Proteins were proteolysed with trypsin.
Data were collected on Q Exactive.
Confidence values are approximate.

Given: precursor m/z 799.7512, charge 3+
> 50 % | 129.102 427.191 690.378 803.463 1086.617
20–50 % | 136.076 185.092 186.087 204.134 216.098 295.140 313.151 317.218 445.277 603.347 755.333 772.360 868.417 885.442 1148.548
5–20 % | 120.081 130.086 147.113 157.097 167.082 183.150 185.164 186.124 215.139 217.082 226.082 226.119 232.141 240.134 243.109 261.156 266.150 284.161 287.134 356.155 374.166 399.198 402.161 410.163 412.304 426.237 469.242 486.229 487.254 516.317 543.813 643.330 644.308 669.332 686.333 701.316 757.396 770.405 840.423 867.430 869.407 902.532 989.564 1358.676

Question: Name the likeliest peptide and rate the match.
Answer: GANKDTNAIPSQNPSVISSAGAIGK
Posterior probability: 99%

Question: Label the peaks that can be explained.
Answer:
129.102,y1-H2O
130.086,y1-NH3
147.113,y1
157.097,internal PS-CO
167.082,internal PS-H2O
185.092,internal PS
186.087,internal AN
186.124,y2-H2O
204.134,y2
216.098,internal TN
217.082,internal DT
226.082,b3-NH3
243.109,b3
266.150,internal PSV-H2O
284.161,internal PSV
287.134,internal TNA
295.140,internal PSQ-H2O
313.151,internal PSQ
317.218,y3
402.161,internal DTNA
426.237,internal IPSQ
427.191,internal PSQN
445.277,y5
486.229,b5
516.317,y6
543.813,y12²⁺
603.347,y7
690.378,y8
701.316,b7
755.333,b8-NH3
772.360,b8
803.463,y9
867.430,b9-H2O
868.417,b9-NH3
885.442,b9
902.532,y10
989.564,y11
1086.617,y12

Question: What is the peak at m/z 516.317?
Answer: The peak at m/z 516.317 is assigned to y6, which represents the last 6 residues (AGAIGK), charge 1+.

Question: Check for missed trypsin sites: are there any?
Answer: Yes, 1; the enzyme did not cut after K4.

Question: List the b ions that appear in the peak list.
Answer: b3, b5, b7, b8 and b9.

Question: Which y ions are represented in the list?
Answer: y1, y2, y3, y5, y6, y7, y8, y9, y10, y11 and y12.